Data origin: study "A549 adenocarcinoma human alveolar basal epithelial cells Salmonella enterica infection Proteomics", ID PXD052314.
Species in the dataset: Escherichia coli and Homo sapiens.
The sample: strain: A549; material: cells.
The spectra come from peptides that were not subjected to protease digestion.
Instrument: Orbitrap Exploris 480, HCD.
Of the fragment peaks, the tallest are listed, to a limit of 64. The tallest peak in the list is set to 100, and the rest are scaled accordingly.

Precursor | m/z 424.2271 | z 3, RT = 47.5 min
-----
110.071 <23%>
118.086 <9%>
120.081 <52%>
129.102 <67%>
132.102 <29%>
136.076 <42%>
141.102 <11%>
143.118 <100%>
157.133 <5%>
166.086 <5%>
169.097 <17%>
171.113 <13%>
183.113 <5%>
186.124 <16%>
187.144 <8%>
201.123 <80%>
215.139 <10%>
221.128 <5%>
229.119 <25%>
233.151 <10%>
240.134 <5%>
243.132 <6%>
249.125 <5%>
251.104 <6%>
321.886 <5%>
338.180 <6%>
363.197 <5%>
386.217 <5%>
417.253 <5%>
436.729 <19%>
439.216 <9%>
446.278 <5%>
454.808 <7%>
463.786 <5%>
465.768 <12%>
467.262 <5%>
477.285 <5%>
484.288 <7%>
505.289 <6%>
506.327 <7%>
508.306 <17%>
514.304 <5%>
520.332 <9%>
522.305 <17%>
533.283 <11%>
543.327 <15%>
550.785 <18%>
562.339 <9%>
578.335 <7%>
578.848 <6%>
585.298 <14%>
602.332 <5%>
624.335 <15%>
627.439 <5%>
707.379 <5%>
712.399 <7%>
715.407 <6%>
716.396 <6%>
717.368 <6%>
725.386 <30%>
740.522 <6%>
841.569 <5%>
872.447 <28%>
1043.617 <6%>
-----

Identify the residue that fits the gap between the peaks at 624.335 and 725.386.
The peaks are 101.051 apart, matching threonine (T) with residue mass 101.048.

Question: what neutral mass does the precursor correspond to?
1269.659 Da, where the mass equals 3 times (m/z − 1.00728).

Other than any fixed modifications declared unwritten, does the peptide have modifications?
No, nothing to report.

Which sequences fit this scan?
* GIDIFTGKKYE	0.99

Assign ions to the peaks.
imm F at 120.081, imm Y at 136.076, a2 at 143.118, b2 at 171.113, y6++ at 363.197, y7++ at 436.729, y3 at 439.216, GKKY internal at 477.285, y9++ at 550.785, y5 at 624.335, y6-H2O at 707.379, y6 at 725.386, y7 at 872.447

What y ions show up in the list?
y3, y5, y6, y7 and y9.